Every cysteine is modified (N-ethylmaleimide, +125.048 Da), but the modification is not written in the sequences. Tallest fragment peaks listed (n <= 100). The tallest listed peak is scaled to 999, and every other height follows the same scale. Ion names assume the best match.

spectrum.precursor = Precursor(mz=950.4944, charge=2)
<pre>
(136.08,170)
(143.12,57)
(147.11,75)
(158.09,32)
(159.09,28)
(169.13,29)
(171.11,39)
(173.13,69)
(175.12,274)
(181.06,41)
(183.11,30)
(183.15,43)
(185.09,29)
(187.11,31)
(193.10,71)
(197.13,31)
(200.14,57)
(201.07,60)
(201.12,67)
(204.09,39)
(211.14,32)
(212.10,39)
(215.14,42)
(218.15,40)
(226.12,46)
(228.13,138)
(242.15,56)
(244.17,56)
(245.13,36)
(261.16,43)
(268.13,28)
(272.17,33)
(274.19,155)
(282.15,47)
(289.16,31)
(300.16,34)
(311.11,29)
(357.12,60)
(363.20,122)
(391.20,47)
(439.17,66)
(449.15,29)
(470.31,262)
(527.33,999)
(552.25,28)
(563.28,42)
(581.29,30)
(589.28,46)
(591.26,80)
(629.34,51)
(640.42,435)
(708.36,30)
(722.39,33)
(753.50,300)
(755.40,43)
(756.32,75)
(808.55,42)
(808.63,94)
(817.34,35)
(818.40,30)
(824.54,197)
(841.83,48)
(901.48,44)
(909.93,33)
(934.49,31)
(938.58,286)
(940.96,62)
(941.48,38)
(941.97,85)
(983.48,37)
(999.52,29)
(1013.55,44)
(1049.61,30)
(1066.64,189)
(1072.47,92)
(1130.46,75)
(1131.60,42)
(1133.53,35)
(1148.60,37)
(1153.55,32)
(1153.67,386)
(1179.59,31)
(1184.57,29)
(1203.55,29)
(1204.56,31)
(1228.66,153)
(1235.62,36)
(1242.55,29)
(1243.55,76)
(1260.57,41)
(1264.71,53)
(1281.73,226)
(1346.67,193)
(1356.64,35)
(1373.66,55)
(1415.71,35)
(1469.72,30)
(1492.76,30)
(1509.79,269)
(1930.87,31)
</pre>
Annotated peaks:
- 136.08: imm(Y)
- 143.12: a2
- 158.09: y1-NH3
- 169.13: internal PV-CO
- 171.11: b2
- 175.12: y1
- 197.13: internal PV
- 200.14: a3
- 228.13: b3
- 274.19: y2
- 357.12: internal CQ
- 363.20: a4
- 391.20: b4
- 449.15: internal GYC
- 470.31: y4
- 527.33: y5
- 640.42: y6
- 753.50: y7
- 755.40: y13^2+
- 824.54: y8
- 938.58: y9
- 941.97: p-NH3^2+
- 1049.61: y10-NH3
- 1066.64: y10
- 1130.46: b10-NH3
- 1153.67: y11
- 1243.55: b11-NH3
- 1260.57: b11
- 1264.71: y12-NH3
- 1281.73: y12
- 1373.66: b12
- 1492.76: y13-NH3
- 1509.79: y13
Best candidate: GLGYCQSQNALLGPVVR [0.99]
Formula: C83H134N24O25S | Precursor mass error: +3.7 ppm | Precursor neutral mass: 1898.974 Da | Order taken from the database: G1-L2, P14-V15

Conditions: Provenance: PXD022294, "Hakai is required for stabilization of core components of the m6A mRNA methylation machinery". The origin of the sample is Drosophila melanogaster. Experimental condition: strain: S2R+; material: cells; genotype: control knockdown (lacZ dsRNA). Proteolytic enzyme: trypsin. Instrument: Q Exactive Plus (fragmentation by HCD).